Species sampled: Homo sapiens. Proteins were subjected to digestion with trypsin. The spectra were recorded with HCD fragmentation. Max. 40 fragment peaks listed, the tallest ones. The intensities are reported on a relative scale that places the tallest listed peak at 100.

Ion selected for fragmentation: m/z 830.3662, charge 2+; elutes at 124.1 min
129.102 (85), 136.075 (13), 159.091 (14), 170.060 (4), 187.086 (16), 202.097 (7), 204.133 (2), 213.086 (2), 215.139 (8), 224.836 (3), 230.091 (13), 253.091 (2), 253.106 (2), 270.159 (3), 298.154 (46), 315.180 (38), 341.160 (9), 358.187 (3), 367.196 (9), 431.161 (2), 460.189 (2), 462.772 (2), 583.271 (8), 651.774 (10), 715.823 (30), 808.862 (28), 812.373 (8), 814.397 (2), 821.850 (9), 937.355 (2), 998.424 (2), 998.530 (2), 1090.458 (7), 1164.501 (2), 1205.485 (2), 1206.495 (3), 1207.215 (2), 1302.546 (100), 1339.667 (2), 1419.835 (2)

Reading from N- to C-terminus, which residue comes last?
K, lysine.

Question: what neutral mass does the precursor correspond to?
1658.718 Da; that is (m/z − 1.00728) times 2.

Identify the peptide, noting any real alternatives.
#1 [Carbamyl]-WKPDYDSAASEYGK (0.99)

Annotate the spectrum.
* 129.10 = y1-H2O
* 136.08 = imm(Y)
* 159.09 = imm(W)
* 202.10 = a1
* 204.13 = y2
* 213.09 = internal PD
* 230.09 = b1
* 341.16 = b2-NH3
* 358.19 = b2
* 367.20 = y3
* 583.27 = y5
* 651.77 = y12++
* 715.82 = y13++
* 812.37 = y8
* 821.85 = precursor-NH3++
* 1090.46 = y10
* 1164.50 = b10
* 1205.49 = y11
* 1206.50 = y11 M+1
* 1302.55 = y12

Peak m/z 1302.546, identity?
Peak m/z 1302.546 -> y12: the last 12 residues (PDYDSAASEYGK), charge 1+.

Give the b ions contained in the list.
b1, b2 and b10.

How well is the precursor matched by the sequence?
By calculation the m/z is 830.3679, which means an error of -2.1 ppm.